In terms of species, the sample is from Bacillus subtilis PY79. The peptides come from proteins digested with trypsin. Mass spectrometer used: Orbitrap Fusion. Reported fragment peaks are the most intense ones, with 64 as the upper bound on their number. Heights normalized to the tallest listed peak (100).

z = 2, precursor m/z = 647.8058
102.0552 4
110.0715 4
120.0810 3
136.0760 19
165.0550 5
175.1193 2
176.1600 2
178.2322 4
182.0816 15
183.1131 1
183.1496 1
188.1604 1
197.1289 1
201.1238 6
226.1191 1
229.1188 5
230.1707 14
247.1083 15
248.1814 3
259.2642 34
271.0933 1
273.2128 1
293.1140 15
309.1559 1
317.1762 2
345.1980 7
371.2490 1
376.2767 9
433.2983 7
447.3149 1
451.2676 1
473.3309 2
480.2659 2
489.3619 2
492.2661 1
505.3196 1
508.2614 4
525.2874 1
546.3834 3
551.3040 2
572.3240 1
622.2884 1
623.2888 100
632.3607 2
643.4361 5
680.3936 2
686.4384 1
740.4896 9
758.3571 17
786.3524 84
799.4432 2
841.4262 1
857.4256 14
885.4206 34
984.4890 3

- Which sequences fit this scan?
  (tmt)-DYDYVVEY
Confidence: high, 99%
Other candidates: nothing close

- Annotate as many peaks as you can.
  imm. E: 102.06
imm. Y: 136.08
y1: 182.08
VE-CO internal: 201.12
VE internal: 229.12
cleaved tag: 230.17
y2-H2O: 293.11
b1: 345.20
a2: 480.27
b2: 508.26
b3: 623.29
a4: 758.36
b4: 786.35
a5: 857.43
b5: 885.42
b6: 984.49